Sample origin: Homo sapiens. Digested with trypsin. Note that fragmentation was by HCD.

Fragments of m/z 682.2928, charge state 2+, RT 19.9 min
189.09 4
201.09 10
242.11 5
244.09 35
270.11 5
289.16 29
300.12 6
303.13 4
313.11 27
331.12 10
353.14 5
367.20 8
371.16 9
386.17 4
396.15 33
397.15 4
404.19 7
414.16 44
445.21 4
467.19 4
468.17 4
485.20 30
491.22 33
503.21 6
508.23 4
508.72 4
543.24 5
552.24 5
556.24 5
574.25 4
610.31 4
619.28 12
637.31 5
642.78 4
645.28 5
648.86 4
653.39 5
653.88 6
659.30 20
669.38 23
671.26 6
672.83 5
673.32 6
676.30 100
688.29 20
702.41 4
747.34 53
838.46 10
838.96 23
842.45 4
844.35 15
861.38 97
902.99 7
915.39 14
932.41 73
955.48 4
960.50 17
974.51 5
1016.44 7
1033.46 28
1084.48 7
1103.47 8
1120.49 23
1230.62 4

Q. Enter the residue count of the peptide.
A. The peptide has 13 residues.

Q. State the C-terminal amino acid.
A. That is arginine (R).

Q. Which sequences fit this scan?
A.
  (carb)-AESTANAGQSDNR (confidence 0.99)

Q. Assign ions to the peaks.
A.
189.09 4 int(ST)
201.09 10 n/a
242.11 5 n/a
244.09 35 b2
270.11 5 n/a
289.16 29 y2
300.12 6 n/a
303.13 4 a3
313.11 27 b3-H2O
331.12 10 b3
353.14 5 n/a
367.20 8 n/a
371.16 9 n/a
386.17 4 n/a
396.15 33 n/a
397.15 4 n/a
404.19 7 y3
414.16 44 b4-H2O
445.21 4 n/a
467.19 4 n/a
468.17 4 n/a
485.20 30 b5-H2O
491.22 33 y4
503.21 6 b5
508.23 4 y10-H2O++
508.72 4 y10-NH3++
543.24 5 n/a
552.24 5 y11-NH3++
556.24 5 n/a
574.25 4 n/a
610.31 4 n/a
619.28 12 y5
637.31 5 n/a
642.78 4 n/a
645.28 5 n/a
648.86 4 n/a
653.39 5 n/a
653.88 6 n/a
659.30 20 n/a
669.38 23 n/a
671.26 6 b7-NH3
672.83 5 n/a
673.32 6 n/a
676.30 100 y6
688.29 20 b7
702.41 4 n/a
747.34 53 y7
838.46 10 n/a
838.96 23 n/a
842.45 4 n/a
844.35 15 y8-NH3
861.38 97 y8
902.99 7 n/a
915.39 14 y9-NH3
932.41 73 y9
955.48 4 n/a
960.50 17 n/a
974.51 5 n/a
1016.44 7 y10-NH3
1033.46 28 y10
1084.48 7 n/a
1103.47 8 y11-NH3
1120.49 23 y11
1230.62 4 n/a

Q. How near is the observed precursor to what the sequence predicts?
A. Calculated m/z 682.2953 implies an error of -3.6 ppm.